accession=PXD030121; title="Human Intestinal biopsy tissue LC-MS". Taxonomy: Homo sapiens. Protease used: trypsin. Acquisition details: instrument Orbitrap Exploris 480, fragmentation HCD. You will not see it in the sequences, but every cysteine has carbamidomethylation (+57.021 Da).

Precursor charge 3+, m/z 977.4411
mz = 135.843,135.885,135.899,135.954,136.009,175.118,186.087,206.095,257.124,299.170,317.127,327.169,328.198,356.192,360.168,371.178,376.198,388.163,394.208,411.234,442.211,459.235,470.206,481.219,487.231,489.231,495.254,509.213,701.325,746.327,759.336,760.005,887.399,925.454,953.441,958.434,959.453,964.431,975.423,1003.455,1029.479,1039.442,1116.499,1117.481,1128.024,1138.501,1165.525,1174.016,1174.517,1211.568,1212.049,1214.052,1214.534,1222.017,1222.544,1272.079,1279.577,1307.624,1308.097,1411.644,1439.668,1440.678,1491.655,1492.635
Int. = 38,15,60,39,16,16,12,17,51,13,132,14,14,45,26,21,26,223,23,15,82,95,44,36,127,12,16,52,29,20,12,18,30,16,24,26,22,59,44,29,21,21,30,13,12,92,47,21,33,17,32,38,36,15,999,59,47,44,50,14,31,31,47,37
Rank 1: none found
Measured neutral mass: 2929.301 Da